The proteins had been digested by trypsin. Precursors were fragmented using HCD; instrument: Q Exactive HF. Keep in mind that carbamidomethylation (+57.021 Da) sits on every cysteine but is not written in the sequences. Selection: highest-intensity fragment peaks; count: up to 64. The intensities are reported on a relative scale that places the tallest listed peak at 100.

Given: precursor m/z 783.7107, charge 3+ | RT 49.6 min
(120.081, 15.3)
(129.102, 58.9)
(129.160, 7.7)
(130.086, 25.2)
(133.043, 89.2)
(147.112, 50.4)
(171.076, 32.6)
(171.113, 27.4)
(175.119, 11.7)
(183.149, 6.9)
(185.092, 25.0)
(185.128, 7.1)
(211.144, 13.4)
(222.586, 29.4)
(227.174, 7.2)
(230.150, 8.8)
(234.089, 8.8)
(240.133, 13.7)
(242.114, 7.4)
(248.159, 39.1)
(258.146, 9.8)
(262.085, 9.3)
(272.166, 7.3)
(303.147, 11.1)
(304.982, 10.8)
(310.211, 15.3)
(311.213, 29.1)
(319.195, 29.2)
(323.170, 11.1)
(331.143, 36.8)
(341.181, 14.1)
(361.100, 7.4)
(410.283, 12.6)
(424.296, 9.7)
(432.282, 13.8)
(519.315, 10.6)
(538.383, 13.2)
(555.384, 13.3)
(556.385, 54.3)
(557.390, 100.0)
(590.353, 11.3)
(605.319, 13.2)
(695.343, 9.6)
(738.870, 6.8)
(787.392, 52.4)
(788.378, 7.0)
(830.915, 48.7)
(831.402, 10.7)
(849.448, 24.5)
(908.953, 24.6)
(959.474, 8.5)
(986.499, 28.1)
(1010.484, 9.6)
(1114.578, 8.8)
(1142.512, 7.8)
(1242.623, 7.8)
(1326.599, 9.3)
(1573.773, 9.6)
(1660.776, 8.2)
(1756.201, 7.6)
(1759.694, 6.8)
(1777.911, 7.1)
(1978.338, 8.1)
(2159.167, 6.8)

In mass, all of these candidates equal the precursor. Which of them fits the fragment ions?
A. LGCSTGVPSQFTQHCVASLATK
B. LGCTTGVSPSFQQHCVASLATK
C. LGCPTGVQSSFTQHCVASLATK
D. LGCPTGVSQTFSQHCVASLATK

B, LGCTTGVSPSFQQHCVASLATK.

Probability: 99%
Interpreted peaks: {"120.081": "imm. F", "129.102": "y1-H2O+", "130.086": "y1-NH3+", "133.043": "imm. C(cam)", "147.112": "y1+", "171.113": "b2+", "185.092": "int SP", "185.128": "int LA", "230.150": "y2-H2O+", "234.089": "int CT-CO", "240.133": "int TGV-H2O", "248.159": "y2+", "258.146": "int TGV", "262.085": "int CT", "303.147": "a3+", "319.195": "y3+", "331.143": "b3+", "341.181": "int GVSP", "432.282": "y4+", "519.315": "y5+", "590.353": "y6+", "695.343": "y12++", "738.870": "y13++", "787.392": "y14++", "830.915": "y15++", "849.448": "y8+", "908.953": "y17++", "959.474": "y18++", "986.499": "y9+", "1114.578": "y10+", "1242.623": "y11+", "1573.773": "y14+"}